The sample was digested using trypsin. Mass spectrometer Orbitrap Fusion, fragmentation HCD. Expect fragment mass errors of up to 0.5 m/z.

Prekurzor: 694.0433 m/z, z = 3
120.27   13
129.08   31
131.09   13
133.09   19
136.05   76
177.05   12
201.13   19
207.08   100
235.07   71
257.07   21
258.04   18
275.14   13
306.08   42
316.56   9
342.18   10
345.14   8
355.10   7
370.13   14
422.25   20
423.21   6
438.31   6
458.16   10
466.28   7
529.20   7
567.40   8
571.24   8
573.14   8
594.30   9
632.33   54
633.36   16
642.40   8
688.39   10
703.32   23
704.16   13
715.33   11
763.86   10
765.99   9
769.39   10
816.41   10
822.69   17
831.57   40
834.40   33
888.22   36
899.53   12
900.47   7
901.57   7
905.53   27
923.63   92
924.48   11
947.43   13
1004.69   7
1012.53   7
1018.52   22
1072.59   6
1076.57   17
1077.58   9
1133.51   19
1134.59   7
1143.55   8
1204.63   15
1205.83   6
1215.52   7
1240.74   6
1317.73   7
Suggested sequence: AYALSEQLKEIMAPLFQK (99%)
Elemental formula: C96H154N22O27S
Calculated monoisotopic mass: 2079.1074 Da
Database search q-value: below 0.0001
Observed mass: 2079.108 Da
Peak annotations: 207.08 a2, 923.63 y16^2, 136.05 Y immonium, 235.07 b2, 632.33 y5, 306.08 b3, 831.57 y14^2, 888.22 y15^2, 834.40 y7, 129.08 y1-H2O, 703.32 y6, 257.07 y2-H2O, 422.25 y3, 1133.51 b10, 1076.57 y9, 633.36 y5 13C, 1204.63 y10, 947.43 y8, 275.14 y2, 704.16 y6 13C, 688.39 parent-H2O^3, 816.41 y7-H2O, 316.56 y5^2, 1077.58 y9 13C, 594.30 y10-NH3^2 or y10-H2O^2, 567.40 b10^2, 1317.73 y11, 1134.59 b10 13C, 1004.69 b9, 423.21 y3 13C